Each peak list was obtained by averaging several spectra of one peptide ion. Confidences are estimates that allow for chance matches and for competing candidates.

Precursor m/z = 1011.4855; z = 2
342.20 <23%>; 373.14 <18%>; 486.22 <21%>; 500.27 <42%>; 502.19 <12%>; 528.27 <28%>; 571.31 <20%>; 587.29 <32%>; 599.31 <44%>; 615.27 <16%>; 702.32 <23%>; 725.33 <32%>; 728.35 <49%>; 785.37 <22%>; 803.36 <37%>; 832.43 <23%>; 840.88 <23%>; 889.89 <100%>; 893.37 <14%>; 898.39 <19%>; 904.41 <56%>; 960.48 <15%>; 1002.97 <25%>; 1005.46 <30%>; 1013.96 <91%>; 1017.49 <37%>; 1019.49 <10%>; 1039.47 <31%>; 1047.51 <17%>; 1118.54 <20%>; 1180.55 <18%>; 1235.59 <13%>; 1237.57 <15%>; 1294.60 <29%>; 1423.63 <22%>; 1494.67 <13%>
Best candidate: LIDWAEGGYLTTDSPMPR
Reliability: 99%
Other candidates: -
PTMs: none | Monoisotopic mass: 2020.9564 Da | Cleavages seen: 12 of 17 | Residues whose order the peaks leave open: S14-R18
Annotated peaks:
  342.20 b3
  373.14 int. DWA
  486.22 int. IDWA
  502.19 int. DWAE
  528.27 b4
  571.31 a5
  587.29 y5
  599.31 b5
  702.32 y6
  728.35 b6
  785.37 b7
  803.36 y7
  840.88 y15^2
  898.39 y16^2
  904.41 y8
  1005.46 b9
  1017.49 y9
  1118.54 b10
  1180.55 y10
  1237.57 y11
  1294.60 y12
  1423.63 y13
  1494.67 y14

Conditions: Sample origin: Zea mays. Precursors were fragmented using CID.